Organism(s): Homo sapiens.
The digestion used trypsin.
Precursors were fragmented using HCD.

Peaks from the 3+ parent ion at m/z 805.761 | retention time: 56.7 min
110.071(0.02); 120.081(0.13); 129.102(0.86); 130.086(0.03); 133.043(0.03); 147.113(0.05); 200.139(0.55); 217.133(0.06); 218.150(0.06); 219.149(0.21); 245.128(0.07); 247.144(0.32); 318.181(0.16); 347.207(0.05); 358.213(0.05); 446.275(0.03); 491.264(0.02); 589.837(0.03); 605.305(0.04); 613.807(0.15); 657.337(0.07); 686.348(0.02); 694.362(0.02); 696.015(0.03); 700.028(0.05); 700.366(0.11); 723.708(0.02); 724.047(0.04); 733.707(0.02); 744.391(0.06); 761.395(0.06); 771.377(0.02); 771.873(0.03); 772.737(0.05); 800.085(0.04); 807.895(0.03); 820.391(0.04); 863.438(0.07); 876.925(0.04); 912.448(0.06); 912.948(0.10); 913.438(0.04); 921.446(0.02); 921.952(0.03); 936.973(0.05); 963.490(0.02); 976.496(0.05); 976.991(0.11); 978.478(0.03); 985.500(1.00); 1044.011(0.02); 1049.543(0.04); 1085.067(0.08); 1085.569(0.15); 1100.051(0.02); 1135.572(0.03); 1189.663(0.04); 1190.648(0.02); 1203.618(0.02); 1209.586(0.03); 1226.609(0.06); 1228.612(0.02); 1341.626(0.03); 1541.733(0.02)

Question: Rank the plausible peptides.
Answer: VFAKPFLASLDGHRDGVNC(+57.02)LAK
Confidence: 99%

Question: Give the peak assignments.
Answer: 985.500 = y18^2+, 129.102 = y1-H2O, 200.139 = y2-H2O, 247.144 = b2, 219.149 = a2, 318.181 = b3, 613.807 = y11^2+, 1085.569 = y20^2+ isotope, 120.081 = imm F, 976.991 = y18-NH3^2+, 700.366 = y19^3+ isotope, 1085.067 = y20^2+, 863.438 = y16^2+, 245.128 = int. PF, 761.395 = y7, 218.150 = y2, 1226.609 = y11, 217.133 = int. PF-CO, 147.113 = y1, 976.496 = y18-H2O^2+, 700.028 = y19^3+, 347.207 = int. FAK, 936.973 = y17^2+, 358.213 = int. PFL, 772.737 = y21^3+, 1049.543 = y19^2+, 724.047 = y20^3+ isotope, 800.085 = precursor-NH3^3+, 605.305 = y5, 1189.663 = b11, 771.873 = y14^2+ isotope, 446.275 = b4, 1209.586 = y11-NH3, 1341.626 = y12, 133.043 = imm C(cam), 130.086 = y1-NH3, 771.377 = y14^2+, 1541.733 = y14, 723.708 = y20^3+, 491.264 = y4, 110.071 = imm H